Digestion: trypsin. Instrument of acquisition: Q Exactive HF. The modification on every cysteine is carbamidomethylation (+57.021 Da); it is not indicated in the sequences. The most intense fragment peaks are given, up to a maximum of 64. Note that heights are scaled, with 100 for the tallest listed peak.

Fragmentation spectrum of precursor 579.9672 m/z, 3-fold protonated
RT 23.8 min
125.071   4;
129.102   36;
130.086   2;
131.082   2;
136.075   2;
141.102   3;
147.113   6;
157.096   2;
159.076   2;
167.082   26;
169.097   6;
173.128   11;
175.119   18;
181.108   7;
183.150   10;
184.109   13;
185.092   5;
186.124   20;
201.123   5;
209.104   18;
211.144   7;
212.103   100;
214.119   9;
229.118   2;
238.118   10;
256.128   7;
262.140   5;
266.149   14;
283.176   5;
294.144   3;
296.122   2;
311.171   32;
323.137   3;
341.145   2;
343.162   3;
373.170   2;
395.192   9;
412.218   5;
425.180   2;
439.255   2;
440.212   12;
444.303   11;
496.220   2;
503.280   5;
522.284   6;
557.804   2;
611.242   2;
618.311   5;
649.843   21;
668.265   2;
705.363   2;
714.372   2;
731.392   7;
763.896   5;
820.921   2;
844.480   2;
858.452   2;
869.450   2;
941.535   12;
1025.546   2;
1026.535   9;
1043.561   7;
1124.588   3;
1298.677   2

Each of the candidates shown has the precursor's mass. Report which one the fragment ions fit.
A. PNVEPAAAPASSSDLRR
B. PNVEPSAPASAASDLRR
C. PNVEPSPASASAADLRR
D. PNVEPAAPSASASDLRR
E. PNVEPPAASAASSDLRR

The answer is B.

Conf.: 0.99
Matched peaks: [(212.103, "b(2)"), (311.171, "b(3)"), (167.082, "PS-H2O internal"), (649.843, "y(13)++"), (186.124, "NV-CO internal"), (175.119, "y(1)"), (184.109, "a(2)"), (440.212, "b(4)"), (444.303, "y(3)"), (238.118, "PSA-H2O internal"), (214.119, "NV internal"), (1026.535, "y(10)-NH3"), (256.128, "PSA internal"), (1043.561, "y(10)"), (169.097, "AP internal"), (522.284, "y(10)++"), (763.896, "y(15)++"), (412.218, "a(4)"), (201.123, "VE-CO internal"), (185.092, "PS internal"), (283.176, "a(3)"), (141.102, "AP-CO internal"), (343.162, "NVE internal"), (294.144, "b(3)-NH3"), (1025.546, "y(10)-H2O"), (131.082, "SA-CO internal"), (820.921, "y(16)++"), (557.804, "y(11)++"), (229.118, "VE internal"), (157.096, "PS-CO internal"), (159.076, "SA internal"), (858.452, "y(8)-NH3"), (714.372, "y(14)++"), (1298.677, "y(13)"), (705.363, "y(14)-H2O++"), (869.450, "precursor++")]